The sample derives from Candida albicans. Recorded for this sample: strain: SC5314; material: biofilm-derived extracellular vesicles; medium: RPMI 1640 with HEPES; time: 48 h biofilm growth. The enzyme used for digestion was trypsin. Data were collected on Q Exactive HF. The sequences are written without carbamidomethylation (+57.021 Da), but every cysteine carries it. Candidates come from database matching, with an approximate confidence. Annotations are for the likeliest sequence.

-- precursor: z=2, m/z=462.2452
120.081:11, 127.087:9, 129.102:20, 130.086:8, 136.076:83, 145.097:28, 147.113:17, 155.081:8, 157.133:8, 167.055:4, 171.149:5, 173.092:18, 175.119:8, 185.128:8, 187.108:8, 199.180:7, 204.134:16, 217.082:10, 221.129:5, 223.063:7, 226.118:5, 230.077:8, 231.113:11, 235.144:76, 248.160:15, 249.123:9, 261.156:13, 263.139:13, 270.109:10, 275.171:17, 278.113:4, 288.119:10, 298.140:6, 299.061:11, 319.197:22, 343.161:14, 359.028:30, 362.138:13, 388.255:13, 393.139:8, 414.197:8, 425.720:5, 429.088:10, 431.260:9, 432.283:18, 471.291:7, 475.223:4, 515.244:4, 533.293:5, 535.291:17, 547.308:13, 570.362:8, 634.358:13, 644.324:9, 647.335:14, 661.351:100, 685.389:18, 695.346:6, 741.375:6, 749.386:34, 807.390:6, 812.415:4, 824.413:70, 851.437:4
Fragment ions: 147.113 = y1; 248.160 = y2; 319.197 = y3; 432.283 = y4; 547.308 = y5; 661.351 = y6; 824.413 = y7; 263.139 = b2; 129.102 = y1-H2O; 130.086 = y1-NH3; 644.324 = y6-NH3; 807.390 = y7-NH3; 235.144 = a2; 145.097 = AT-CO internal; 155.081 = AT-H2O internal; 157.133 = IA-CO internal; 173.092 = AT internal; 185.128 = IA internal; 230.077 = ND internal; 278.113 = YN internal; 343.161 = NDI internal; 393.139 = YND internal; 414.197 = NDIA internal; 136.076 = imm. Y
Potential peptides: {"VYNDIATK": "almost certain"}
Formula: C41H66N10O14
Calculated monoisotopic mass: 922.4760 Da
Explained intensity: 59%
Cleavages seen: 7 of 7
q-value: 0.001
Source protein: Cytochrome c peroxidase, mitochondrial (CCP1, Q5AEN1)
Precursor neutral mass: 922.476 Da
Stretches of unproven order: none